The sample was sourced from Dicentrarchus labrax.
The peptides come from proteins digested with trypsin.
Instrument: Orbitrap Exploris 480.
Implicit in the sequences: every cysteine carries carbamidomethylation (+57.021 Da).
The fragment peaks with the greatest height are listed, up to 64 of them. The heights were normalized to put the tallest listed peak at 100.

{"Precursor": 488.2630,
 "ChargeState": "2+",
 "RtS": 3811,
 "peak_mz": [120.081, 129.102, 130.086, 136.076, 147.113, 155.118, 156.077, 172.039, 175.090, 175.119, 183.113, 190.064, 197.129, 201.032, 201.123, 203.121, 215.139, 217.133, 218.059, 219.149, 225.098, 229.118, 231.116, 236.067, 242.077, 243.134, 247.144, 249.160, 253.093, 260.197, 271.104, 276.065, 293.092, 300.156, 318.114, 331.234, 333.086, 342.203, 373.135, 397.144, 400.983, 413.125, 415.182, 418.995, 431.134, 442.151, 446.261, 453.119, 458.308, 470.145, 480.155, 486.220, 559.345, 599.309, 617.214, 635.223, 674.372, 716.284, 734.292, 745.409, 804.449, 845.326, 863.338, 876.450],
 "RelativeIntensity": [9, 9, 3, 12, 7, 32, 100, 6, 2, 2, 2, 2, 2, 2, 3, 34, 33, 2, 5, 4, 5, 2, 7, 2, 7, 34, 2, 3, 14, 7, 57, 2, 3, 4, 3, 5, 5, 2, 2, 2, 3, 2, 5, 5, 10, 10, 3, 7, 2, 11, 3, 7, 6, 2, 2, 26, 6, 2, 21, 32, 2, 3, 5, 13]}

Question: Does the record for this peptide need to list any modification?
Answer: No, there is none to report.

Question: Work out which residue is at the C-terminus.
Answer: Lysine [K].

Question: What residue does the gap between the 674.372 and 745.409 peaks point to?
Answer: The two peaks differ by 71.037; this matches alanine (A), residue mass 71.037.

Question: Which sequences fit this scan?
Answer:
1) VMADIDALK, 0.99

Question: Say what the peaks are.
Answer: 129.102 [y(1)-H2O] | 130.086 [y(1)-NH3] | 147.113 [y(1)] | 203.121 [a(2)] | 231.116 [b(2)] | 260.197 [y(2)] | 331.234 [y(3)] | 446.261 [y(4)] | 559.345 [y(5)] | 674.372 [y(6)] | 745.409 [y(7)] | 876.450 [y(8)]

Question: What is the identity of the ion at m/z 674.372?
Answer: m/z 674.372 represents y(6), namely the last 6 residues (DIDALK), charge 1+.